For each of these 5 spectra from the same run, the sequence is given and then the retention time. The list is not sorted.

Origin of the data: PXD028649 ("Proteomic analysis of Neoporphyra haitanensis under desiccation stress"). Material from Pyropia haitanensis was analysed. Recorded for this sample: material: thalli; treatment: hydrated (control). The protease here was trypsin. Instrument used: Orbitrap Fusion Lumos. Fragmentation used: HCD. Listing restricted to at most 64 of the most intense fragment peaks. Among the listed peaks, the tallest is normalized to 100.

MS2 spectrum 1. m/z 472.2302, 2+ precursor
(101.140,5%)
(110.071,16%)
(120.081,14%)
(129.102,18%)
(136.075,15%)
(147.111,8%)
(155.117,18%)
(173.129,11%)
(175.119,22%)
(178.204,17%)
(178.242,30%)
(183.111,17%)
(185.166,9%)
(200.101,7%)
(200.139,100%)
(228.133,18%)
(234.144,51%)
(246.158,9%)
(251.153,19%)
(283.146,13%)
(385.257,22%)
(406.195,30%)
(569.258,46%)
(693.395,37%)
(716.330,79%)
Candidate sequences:
1. NLFYGDSK - 0.99
Fragment ions: 147.111 y1, 234.144 y2, 406.195 y4, 569.258 y5, 716.330 y6, 228.133 b2, 129.102 y1-H2O, 200.139 a2, 120.081 imm. F, 136.075 imm. Y
Eluted at 23.8 min

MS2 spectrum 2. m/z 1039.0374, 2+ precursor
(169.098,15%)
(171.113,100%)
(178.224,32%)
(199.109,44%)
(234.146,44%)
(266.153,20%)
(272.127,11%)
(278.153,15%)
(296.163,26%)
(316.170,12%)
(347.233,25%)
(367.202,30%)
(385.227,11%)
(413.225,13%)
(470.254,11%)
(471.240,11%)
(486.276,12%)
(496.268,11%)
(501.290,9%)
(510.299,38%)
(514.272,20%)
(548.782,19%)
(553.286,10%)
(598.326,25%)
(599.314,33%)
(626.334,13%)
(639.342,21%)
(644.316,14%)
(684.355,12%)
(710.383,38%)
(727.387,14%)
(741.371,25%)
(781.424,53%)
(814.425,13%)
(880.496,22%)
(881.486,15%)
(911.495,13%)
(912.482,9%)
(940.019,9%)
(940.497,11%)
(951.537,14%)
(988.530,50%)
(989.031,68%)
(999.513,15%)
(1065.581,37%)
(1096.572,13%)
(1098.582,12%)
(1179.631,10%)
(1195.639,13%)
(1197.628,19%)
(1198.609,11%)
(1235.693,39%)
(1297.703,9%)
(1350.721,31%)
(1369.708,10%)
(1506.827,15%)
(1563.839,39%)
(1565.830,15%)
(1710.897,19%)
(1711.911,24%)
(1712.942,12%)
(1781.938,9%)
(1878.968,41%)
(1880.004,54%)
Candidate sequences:
1. TPPAFGGIDGVNAVAAEYLSK - 0.99
Fragment ions: 234.146 y2, 347.233 y3, 510.299 y4, 639.342 y5, 710.383 y6, 781.424 y7, 880.496 y8, 951.537 y9, 1065.581 y10, 1506.827 y15, 1563.839 y16, 1710.897 y17, 1781.938 y18, 1878.968 y19, 988.530 y20++, 199.109 b2, 296.163 b3, 367.202 b4, 514.272 b5, 1197.628 b13, 278.153 b3-H2O, 496.268 b5-H2O, 553.286 b6-H2O, 171.113 a2, 486.276 a5, 266.153 internal PPA, 272.127 internal DGV, 316.170 internal PAF, 413.225 internal PPAF, 989.031 y20++ iso1, 1711.911 y17 iso1
Eluted at 55.9 min

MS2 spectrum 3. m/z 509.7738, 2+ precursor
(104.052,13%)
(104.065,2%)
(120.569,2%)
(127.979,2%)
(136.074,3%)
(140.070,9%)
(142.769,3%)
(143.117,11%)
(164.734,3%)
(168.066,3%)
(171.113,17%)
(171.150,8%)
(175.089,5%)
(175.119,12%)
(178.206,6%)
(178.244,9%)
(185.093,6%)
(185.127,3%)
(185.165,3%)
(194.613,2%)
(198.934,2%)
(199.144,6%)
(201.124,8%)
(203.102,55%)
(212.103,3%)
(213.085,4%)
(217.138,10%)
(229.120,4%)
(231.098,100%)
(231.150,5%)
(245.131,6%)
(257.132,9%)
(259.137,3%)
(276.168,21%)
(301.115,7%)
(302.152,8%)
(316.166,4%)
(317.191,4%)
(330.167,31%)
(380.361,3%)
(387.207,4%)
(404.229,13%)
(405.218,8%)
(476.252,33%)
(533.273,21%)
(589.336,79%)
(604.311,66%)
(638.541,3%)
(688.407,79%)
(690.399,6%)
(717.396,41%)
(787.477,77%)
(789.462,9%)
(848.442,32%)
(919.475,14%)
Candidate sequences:
1. VAMLAESAAR - 0.99
Fragment ions: 175.119 y1, 317.191 y3, 404.229 y4, 533.273 y5, 604.311 y6, 717.396 y7, 848.442 y8, 919.475 y9, 171.113 b2, 302.152 b3, 387.207 y4-NH3, 143.117 a2, 104.052 imm. M
Probably co-isolated: TEVVLAETR [z=2] - 231.098 b2, 276.168 y2, 330.167 b3, 476.252 y4, 589.336 y5, 688.407 y6, 787.477 y7
Eluted at 18.3 min

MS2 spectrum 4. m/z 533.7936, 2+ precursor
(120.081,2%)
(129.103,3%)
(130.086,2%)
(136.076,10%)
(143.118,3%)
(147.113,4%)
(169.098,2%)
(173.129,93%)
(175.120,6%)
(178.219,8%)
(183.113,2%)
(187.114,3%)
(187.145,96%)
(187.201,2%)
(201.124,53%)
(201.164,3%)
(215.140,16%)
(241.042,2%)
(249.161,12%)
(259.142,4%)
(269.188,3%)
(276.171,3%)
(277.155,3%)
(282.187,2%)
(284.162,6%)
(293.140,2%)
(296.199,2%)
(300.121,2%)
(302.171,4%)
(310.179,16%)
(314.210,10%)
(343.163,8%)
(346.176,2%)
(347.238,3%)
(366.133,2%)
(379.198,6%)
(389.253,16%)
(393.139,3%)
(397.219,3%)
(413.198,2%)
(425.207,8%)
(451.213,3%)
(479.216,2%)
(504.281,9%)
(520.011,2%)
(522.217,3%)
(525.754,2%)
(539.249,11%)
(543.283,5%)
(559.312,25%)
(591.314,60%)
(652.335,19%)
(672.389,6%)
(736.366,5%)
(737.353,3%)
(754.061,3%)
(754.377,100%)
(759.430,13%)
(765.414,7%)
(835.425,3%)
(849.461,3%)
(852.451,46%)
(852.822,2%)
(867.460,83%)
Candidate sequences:
1. TLSIINDYK - 0.99
Fragment ions: 147.113 y1, 310.179 y2, 425.207 y3, 539.249 y4, 652.335 y5, 765.414 y6, 852.451 y7, 215.140 b2, 302.171 b3, 129.103 y1-H2O, 130.086 y1-NH3, 522.217 y4-NH3, 835.425 y7-NH3, 284.162 b3-H2O, 187.145 a2, 296.199 internal LSI-H2O, 314.210 internal LSI, 343.163 internal IND, 136.076 imm. Y
Eluted at 33.0 min

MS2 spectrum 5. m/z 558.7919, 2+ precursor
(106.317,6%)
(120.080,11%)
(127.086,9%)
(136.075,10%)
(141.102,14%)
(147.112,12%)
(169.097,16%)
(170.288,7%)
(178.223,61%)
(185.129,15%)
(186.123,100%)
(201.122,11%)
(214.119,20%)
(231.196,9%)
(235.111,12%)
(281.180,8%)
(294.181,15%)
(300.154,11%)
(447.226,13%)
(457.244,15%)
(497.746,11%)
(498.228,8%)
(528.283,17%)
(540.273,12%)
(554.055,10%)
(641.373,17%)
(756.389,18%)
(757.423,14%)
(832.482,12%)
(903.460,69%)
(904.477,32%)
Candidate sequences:
1. NVFDIAYFK - 0.99
Fragment ions: 147.112 y1, 294.181 y2, 457.244 y3, 528.283 y4, 641.373 y5, 756.389 y6, 903.460 y7, 214.119 b2, 186.123 a2, 185.129 internal IA, 300.154 internal DIA, 447.226 internal FDIA, 120.080 imm. F, 136.075 imm. Y
Eluted at 52.0 min